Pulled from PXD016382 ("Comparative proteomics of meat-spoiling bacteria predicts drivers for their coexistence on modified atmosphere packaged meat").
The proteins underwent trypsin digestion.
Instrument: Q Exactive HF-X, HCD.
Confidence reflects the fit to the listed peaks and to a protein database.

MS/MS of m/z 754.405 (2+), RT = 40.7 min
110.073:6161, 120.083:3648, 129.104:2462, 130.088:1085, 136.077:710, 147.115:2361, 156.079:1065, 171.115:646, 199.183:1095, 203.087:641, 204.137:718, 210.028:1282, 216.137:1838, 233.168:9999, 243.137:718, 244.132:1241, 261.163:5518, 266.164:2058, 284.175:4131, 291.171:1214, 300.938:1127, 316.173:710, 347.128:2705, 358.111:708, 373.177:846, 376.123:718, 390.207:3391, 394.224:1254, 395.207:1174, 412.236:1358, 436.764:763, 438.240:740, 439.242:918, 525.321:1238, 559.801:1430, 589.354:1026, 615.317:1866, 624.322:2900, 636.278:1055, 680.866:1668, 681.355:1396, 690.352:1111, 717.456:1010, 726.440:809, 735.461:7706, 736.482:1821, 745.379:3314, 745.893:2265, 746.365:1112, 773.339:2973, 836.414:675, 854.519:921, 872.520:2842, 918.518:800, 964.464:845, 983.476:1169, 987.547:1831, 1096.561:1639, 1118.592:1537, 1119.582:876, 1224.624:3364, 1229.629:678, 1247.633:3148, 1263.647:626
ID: FIEMDHPLIQHK (prob. 90%)
Mods: none | Formula: C69H106N18O18S | Matched intensity: 73% | Order not fixed by the main ion series: P7-L8
Peak annotations:
110.073 → immonium H
120.083 → immonium F
129.104 → y1-H2O
130.088 → y1-NH3
147.115 → y1
233.168 → a2
243.137 → int. IE
261.163 → b2
266.164 → y2-H2O
284.175 → y2
358.111 → int. EMD-H2O
376.123 → int. EMD
390.207 → b3
394.224 → y3-H2O
395.207 → y3-NH3
412.236 → y3
436.764 → y7++
525.321 → y4
559.801 → y9++
589.354 → int. PLIQH
615.317 → y10-H2O++
624.322 → y10++
636.278 → b5
680.866 → y11++
735.461 → y6
745.893 → p-NH3++
773.339 → b6
872.520 → y7
983.476 → b8
987.547 → y8
1096.561 → b9
1118.592 → y9
1224.624 → b10
1229.629 → y10-H2O
1247.633 → y10